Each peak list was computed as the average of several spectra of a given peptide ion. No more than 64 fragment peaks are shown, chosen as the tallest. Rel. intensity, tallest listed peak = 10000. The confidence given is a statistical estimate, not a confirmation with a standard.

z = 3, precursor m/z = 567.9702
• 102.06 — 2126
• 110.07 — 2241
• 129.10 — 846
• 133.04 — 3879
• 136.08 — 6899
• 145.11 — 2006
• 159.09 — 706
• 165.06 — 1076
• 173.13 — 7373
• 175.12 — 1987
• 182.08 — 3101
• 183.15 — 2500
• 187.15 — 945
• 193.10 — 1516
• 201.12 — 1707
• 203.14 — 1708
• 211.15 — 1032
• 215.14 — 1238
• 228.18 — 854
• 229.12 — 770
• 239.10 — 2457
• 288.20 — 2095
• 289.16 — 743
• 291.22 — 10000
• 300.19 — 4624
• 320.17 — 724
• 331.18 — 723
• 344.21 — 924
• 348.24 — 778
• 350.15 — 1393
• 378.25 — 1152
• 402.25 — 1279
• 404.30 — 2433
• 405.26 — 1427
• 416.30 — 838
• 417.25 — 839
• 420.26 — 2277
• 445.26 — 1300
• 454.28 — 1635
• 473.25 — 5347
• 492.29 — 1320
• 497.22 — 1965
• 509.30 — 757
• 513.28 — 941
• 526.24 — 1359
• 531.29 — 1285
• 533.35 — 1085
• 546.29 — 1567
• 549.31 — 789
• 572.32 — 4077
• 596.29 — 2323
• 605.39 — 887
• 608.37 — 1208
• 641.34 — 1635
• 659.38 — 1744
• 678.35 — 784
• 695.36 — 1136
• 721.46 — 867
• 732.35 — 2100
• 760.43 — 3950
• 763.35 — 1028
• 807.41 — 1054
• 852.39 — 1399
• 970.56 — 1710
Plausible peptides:
- (itraq4)-AQEVC(cam)PLTIEEIR - 0.99
PTMs: an iTRAQ 4-plex tag on the N-terminus and carbamidomethylation on C5
Elemental formula: C70[13C]3H124N19[15N]O24S
Calculated monoisotopic mass: 1700.8889 Da
Bonds covered: 10 of 12
Ions assigned:
• 102.06 — 2126 imm(E)
• 110.07 — 2241 ?
• 129.10 — 846 ?
• 133.04 — 3879 imm(C(cam))
• 136.08 — 6899 ?
• 145.11 — 2006 tag ion
• 159.09 — 706 ?
• 165.06 — 1076 ?
• 173.13 — 7373 ?
• 175.12 — 1987 y1+
• 182.08 — 3101 ?
• 183.15 — 2500 ?
• 187.15 — 945 ?
• 193.10 — 1516 ?
• 201.12 — 1707 ?
• 203.14 — 1708 ?
• 211.15 — 1032 ?
• 215.14 — 1238 ?
• 228.18 — 854 ?
• 229.12 — 770 ?
• 239.10 — 2457 ?
• 288.20 — 2095 y2+
• 289.16 — 743 ?
• 291.22 — 10000 ?
• 300.19 — 4624 ?
• 320.17 — 724 ?
• 331.18 — 723 ?
• 344.21 — 924 b2+
• 348.24 — 778 ?
• 350.15 — 1393 ?
• 378.25 — 1152 ?
• 402.25 — 1279 ?
• 404.30 — 2433 ?
• 405.26 — 1427 ?
• 416.30 — 838 ?
• 417.25 — 839 y3+
• 420.26 — 2277 ?
• 445.26 — 1300 a3+
• 454.28 — 1635 ?
• 473.25 — 5347 b3+
• 492.29 — 1320 ?
• 497.22 — 1965 ?
• 509.30 — 757 ?
• 513.28 — 941 ?
• 526.24 — 1359 ?
• 531.29 — 1285 ?
• 533.35 — 1085 ?
• 546.29 — 1567 y4+
• 549.31 — 789 ?
• 572.32 — 4077 b4+
• 596.29 — 2323 ?
• 605.39 — 887 ?
• 608.37 — 1208 ?
• 641.34 — 1635 ?
• 659.38 — 1744 y5+
• 678.35 — 784 ?
• 695.36 — 1136 ?
• 721.46 — 867 ?
• 732.35 — 2100 b5+
• 760.43 — 3950 y6+
• 763.35 — 1028 ?
• 807.41 — 1054 ?
• 852.39 — 1399 ?
• 970.56 — 1710 y8+

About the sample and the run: Sample: Plasmodium falciparum. Fragment ions were generated by HCD.